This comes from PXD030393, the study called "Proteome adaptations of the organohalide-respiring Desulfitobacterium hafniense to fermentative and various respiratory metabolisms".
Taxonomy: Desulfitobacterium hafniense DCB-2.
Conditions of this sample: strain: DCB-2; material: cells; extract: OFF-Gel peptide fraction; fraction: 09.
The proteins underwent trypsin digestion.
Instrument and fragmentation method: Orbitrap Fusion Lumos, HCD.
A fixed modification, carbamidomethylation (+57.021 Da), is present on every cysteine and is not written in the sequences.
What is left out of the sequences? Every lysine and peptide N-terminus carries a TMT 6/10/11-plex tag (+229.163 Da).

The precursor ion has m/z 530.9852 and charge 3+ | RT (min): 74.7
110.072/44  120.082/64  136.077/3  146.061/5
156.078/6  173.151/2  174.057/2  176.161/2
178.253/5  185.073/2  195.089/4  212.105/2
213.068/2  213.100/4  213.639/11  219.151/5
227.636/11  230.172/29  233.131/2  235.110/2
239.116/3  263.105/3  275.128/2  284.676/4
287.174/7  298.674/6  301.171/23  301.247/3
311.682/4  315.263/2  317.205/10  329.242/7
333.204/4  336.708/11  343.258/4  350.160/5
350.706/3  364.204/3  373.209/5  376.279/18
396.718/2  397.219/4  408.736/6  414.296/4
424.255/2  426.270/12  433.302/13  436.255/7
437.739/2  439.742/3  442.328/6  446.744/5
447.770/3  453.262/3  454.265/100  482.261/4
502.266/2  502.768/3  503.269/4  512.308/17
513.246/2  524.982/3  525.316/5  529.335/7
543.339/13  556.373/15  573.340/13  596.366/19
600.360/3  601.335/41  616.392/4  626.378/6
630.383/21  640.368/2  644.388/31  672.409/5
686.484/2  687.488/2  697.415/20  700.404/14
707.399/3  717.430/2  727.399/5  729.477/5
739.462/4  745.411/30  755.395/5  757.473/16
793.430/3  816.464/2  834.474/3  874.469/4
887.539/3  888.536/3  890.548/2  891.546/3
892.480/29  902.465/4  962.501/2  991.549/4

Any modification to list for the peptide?
None to report.

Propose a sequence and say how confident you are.
IAETIHTYGK, probability 0.99

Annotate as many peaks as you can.
H immonium at 110.072 | Y immonium at 136.077 | whole tag at 230.172 | a1 at 315.263 | b1 at 343.258 | y1 at 376.279 | y5-H2O++ at 408.736 | b2 at 414.296 | y2 at 433.302 | b6++ at 447.770 | prec-H2O+++ at 524.982 | prec-H2O+++ isotope at 525.316 | b3 at 543.339 | y3 at 596.366 | a4 at 616.392 | b4-H2O at 626.378 | b4 at 644.388 | y4 at 697.415 | a5 at 729.477 | b5-H2O at 739.462 | b5 at 757.473 | y5-H2O at 816.464 | y5 at 834.474